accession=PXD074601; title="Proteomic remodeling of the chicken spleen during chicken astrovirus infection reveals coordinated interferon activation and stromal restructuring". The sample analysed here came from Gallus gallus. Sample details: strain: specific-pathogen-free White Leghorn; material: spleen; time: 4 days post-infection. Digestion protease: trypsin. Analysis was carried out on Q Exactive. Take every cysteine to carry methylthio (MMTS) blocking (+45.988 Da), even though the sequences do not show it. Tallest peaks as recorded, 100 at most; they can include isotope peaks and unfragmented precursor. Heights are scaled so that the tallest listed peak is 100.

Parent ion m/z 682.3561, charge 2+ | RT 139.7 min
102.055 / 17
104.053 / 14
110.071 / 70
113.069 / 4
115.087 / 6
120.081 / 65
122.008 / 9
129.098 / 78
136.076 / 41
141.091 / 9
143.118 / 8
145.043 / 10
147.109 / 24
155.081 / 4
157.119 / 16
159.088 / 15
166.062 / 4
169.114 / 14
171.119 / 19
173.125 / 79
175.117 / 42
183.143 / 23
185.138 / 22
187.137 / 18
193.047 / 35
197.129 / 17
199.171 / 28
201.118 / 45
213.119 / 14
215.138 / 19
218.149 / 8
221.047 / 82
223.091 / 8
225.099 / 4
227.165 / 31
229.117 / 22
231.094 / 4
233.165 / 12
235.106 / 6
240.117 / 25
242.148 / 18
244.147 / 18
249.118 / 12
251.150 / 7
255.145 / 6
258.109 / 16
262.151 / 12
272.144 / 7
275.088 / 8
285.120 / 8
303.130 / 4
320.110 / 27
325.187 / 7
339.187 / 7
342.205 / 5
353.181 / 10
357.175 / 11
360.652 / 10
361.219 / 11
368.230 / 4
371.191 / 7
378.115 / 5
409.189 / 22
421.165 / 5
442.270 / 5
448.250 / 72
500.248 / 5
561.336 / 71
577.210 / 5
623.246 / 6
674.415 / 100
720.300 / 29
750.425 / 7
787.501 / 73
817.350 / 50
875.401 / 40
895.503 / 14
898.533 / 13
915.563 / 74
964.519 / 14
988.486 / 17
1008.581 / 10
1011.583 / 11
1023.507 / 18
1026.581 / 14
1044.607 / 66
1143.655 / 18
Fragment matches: immonium E (102.055); y1+ (175.117); a2+ (193.047); y2+ (262.151); b3+ (320.110); internal EQL-H2O (353.181); internal VEQ (357.175); y3+ (361.219); internal EQL (371.191); internal CVE (378.115); y4+ (448.250); y5+ (561.336); b5+ (577.210); y6+ (674.415); y7+ (787.501); y8-NH3+ (898.533); y8+ (915.563); y9-H2O+ (1026.581); y9+ (1044.607); y10+ (1143.655)
Candidate peptides: {"ACVEQLLLSVSR": "99%"}
Calculated mass: 1362.6999 Da | Mass error: -1.7 ppm | Bonds covered: 10 of 11 | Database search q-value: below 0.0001 | Residues whose order the peaks leave open: A1-C2